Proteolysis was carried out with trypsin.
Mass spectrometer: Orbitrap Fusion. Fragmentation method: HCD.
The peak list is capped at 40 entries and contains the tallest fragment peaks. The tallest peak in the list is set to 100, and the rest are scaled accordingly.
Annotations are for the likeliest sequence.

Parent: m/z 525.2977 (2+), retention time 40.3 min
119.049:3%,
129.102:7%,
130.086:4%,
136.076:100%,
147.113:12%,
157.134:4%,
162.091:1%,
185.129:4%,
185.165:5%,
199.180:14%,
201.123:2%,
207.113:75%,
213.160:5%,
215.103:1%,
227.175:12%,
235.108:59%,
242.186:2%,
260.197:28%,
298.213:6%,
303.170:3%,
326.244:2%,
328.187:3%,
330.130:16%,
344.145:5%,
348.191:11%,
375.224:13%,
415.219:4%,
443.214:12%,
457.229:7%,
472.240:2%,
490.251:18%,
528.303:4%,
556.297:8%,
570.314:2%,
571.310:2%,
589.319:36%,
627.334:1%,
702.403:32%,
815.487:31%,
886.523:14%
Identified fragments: 147.113 [y1 +K], 260.197 [y2 +L], 375.224 [y3 +D], 490.251 [y4 +D], 589.319 [y5 +V], 702.403 [y6 +L], 815.487 [y7 +L], 886.523 [y8 +A], 235.108 [b2 +YA], 348.191 [b3 +L], 129.102 [y1-H2O], 130.086 [y1-NH3], 242.186 [y2-H2O], 472.240 [y4-H2O], 571.310 [y5-H2O], 207.113 [a2], 157.134 [internal AL-CO], 185.129 [internal AL], 185.165 [internal LV-CO], 199.180 [internal LL-CO], 213.160 [internal LV], 215.103 [internal VD], 227.175 [internal LL], 298.213 [internal ALL], 326.244 [internal LLV], 328.187 [internal LVD], 330.130 [internal VDD], 344.145 [internal DDL], 443.214 [internal LVDD], 136.076 [imm Y]
Best candidate: YALLVDDLK
ID confidence: confident, 99%
Molecular formula: C49H80N10O15
Bond coverage: 8 of 8
Order taken from the database: none